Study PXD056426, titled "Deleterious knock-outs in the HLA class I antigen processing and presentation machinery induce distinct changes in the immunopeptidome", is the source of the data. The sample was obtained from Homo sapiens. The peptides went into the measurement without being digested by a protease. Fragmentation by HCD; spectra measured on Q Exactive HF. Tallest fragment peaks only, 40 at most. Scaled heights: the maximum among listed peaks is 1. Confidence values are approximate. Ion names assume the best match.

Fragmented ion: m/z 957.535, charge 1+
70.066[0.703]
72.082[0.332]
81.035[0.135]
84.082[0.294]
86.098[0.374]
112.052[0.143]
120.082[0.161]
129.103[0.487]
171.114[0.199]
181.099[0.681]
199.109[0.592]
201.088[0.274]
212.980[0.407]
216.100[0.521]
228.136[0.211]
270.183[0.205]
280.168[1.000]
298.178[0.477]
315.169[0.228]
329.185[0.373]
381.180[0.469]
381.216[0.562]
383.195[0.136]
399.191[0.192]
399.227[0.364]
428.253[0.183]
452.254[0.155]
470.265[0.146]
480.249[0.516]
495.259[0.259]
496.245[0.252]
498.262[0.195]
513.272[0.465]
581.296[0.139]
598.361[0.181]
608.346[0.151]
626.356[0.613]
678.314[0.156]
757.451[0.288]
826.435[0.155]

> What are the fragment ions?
{"imm. P": 70.07, "imm. V": 72.08, "imm. L/I": 86.10, "b2+": 201.09, "PTV-H2O internal": 280.17, "PTV internal": 298.18, "VTN internal": 315.17, "TNI internal": 329.19, "b4-H2O+": 381.18, "b4+": 399.19, "PTVT internal": 399.23, "VTNI internal": 428.25, "a5+": 470.27, "b5-H2O+": 480.25, "b5+": 498.26, "PTVTN internal": 513.27, "b6-H2O+": 581.30, "PTVTNI internal": 626.36, "y7+": 757.45, "b8+": 826.44}

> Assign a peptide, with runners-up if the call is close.
1. AEPTVTNIL - 99%

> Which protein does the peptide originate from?
Mediator of RNA polymerase II transcription subunit 24 (MED24, O75448), residues 413 to 421.

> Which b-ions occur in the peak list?
b2, b4, b5 and b8.